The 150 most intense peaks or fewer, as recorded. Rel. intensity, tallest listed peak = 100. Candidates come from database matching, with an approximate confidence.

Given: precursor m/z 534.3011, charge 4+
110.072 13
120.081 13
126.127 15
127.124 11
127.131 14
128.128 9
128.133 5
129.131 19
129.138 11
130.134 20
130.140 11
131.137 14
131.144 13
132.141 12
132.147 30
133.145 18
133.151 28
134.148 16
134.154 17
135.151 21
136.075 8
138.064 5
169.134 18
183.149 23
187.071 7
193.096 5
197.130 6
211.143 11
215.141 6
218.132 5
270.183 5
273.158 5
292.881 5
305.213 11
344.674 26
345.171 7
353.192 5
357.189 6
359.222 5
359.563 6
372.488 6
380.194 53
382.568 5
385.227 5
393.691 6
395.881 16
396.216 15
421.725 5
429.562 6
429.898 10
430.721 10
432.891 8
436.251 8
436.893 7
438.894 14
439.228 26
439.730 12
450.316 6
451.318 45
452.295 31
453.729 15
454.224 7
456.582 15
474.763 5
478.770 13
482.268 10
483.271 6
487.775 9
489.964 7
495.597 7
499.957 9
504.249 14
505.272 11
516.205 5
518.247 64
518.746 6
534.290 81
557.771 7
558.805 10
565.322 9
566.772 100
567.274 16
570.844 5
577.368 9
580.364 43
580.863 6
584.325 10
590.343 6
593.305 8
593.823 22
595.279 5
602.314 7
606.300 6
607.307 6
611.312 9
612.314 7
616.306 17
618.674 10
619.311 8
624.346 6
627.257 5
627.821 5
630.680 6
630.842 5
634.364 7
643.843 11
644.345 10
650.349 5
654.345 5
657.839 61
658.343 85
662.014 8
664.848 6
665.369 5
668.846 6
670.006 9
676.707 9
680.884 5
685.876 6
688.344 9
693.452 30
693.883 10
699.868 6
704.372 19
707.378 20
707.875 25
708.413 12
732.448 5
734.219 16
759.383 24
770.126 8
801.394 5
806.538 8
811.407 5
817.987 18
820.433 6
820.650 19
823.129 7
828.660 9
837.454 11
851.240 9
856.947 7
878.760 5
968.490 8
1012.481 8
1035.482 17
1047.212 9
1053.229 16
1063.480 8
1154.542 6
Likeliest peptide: (+304.21)-MHDAFEPVPILEK(+304.21)
Posterior probability: 99%
Not ruled out: none
Molecular formula: C86[13C]14H158N18[15N]4O26S; Precursor error: -1.7 ppm; Explained intensity: 42%; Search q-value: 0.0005; Protein match: Vam6/Vps39-like protein (VPS39, Q96JC1); Residues: 1-13; Species: Homo sapiens; Residues whose order the peaks leave open: H2-D3
Peak labels:
451.318 → y1
580.364 → y2
693.452 → y3
806.538 → y4
452.295 → y5++
436.251 → b1
688.344 → b3
344.674 → b3++
759.383 → b4
380.194 → b4++
453.729 → b5++
1035.482 → b6
518.247 → b6++
566.772 → b7++
616.306 → b8++
664.848 → b9++
557.771 → b7-H2O++
607.307 → b8-H2O++
110.072 → imm H
120.081 → imm F
305.213 → whole tag
126.127 → tag reporter
127.124 → tag reporter
127.131 → tag reporter
128.128 → tag reporter
128.133 → tag reporter
129.131 → tag reporter
129.138 → tag reporter
130.134 → tag reporter
130.140 → tag reporter
131.137 → tag reporter
131.144 → tag reporter
132.141 → tag reporter
132.147 → tag reporter
133.145 → tag reporter
133.151 → tag reporter
134.148 → tag reporter
134.154 → tag reporter
135.151 → tag reporter
518.746 → b6++ 13C
567.274 → b7++ 13C

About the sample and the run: Species: Homo sapiens. Recorded for this sample: run type: fraction series; material: spinal cord tissue; extract: high-pH reversed-phase peptide fraction; fraction: 86. The sample was digested using trypsin. Which instrument and fragmentation? Orbitrap Astral and HCD.